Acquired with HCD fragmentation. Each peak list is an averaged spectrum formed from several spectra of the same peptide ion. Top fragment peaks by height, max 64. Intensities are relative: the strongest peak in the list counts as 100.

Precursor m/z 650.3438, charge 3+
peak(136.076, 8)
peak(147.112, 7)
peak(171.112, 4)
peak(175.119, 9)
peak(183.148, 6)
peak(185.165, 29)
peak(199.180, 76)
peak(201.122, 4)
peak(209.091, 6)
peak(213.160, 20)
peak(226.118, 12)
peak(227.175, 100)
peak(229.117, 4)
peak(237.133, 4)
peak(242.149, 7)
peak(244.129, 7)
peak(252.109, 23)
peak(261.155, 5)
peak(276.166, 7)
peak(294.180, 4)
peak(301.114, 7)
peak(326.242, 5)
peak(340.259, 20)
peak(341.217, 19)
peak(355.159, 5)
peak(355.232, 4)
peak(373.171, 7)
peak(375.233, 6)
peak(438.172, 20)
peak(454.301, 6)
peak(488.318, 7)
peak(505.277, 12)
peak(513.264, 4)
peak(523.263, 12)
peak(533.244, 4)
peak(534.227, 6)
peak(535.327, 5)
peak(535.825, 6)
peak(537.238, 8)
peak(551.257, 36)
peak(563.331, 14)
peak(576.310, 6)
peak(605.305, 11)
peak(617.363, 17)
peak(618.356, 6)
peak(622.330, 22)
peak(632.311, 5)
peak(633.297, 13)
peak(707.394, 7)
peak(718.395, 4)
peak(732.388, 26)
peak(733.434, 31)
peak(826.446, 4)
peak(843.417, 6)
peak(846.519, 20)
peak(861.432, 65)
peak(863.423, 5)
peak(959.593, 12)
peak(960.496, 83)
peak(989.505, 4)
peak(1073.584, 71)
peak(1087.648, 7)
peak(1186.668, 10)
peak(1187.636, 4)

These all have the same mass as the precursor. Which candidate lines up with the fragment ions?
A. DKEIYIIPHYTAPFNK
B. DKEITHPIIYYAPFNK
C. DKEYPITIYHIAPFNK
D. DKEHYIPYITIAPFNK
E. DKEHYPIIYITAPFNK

The peptide is DKEYPITIYHIAPFNK (C). Looking at matched b and y ions, we get 8 for A, 7 for B, 11 for C, 6 for D and 6 for E.

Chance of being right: 99%
Annotated peaks: 147.112: y1, 261.155: y2, 505.277: y4, 576.310: y5, 826.446: y7, 989.505: y8, 707.394: y12^2, 244.129: b2, 373.171: b3, 633.297: b5, 960.496: b8, 226.118: b2-18, 355.159: b3-18, 136.076: Y immonium